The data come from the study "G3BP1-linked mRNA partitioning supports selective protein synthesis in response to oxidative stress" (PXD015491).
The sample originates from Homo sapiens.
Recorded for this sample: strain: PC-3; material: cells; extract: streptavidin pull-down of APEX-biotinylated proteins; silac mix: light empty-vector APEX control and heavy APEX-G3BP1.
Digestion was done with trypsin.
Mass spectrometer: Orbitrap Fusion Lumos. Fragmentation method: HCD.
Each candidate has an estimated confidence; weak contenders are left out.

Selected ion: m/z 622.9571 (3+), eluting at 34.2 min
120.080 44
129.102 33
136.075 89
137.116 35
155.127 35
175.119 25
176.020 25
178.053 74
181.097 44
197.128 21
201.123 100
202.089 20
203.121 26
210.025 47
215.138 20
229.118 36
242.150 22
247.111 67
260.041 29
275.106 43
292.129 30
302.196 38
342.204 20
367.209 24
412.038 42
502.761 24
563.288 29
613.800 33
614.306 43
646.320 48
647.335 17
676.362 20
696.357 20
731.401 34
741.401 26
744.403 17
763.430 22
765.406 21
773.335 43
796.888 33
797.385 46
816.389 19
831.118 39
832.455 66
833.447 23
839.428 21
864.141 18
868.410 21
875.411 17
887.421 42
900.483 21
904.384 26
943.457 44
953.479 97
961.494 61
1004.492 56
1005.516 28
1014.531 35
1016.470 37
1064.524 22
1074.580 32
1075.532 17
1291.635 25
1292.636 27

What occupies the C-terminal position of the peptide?
R, that is, arginine.

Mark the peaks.
mz,ion
175.12,y(1) +R
731.40,y(6)
832.46,y(7) +T
961.49,y(8) +E
1074.58,y(9) +L
1291.64,y(11) +GC[Carbamidomethyl]
646.32,y(11)++
796.89,y(14)++ +DSV
868.41,y(15)++ +E[Methyl]
275.11,b(2) +ME[Methyl]
247.11,a(2)
797.39,y(14)++ iso1
1292.64,y(11) iso1

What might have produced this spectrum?
ME[Methyl]DSVGC[Carbamidomethyl]LETAEEVKR
Confidence: 0.90

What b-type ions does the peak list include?
b2.